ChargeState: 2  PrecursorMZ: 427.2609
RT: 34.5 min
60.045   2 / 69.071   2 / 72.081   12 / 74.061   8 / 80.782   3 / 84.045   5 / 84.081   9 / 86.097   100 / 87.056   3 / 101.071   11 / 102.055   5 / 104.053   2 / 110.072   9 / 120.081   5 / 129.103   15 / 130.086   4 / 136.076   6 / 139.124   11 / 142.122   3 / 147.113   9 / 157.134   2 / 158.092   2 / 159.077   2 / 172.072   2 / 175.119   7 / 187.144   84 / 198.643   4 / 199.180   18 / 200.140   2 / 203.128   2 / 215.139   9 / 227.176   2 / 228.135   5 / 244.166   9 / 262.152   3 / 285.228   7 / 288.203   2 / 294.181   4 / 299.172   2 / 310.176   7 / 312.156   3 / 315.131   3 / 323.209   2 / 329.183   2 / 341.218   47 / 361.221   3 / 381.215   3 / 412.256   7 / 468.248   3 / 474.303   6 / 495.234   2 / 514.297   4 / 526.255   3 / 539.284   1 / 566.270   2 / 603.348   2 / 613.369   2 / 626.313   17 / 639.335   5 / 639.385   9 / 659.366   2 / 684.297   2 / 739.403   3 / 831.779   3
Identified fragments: y1 +K at 147.113, y2 +P at 244.166, y3 +P at 341.218, y4 +A at 412.256, y6 +NL at 639.385, b2 +TI at 215.139, b3 +N at 329.183, y1-H2O at 129.103, y1-NH3 at 130.086, y3-H2O at 323.209, b3-NH3 at 312.156, a1 at 74.061, a2 at 187.144, int. IN-CO at 200.140, int. IN at 228.135, int. NLA at 299.172, imm K-NH3 at 84.081, imm L/I at 86.097, imm N at 87.056
Possible identities:
1. TINLAPPK 0.99
Modified residues: none
Bond coverage: 6 of 7
Observed mass: 852.507 Da
Likely also present: IISASSFK, charge 2, m/z 426.74; its peaks: b2 at 227.176, y2 at 294.181, y3 at 381.215, y4 at 468.248, y5 at 539.284, y6 at 626.313, y7 at 739.403

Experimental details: The sample was prepared from Schistosoma mansoni. Experimental condition: material: esophageal fragment; time: adult, 45 days after mouse infection. The sample was digested using trypsin.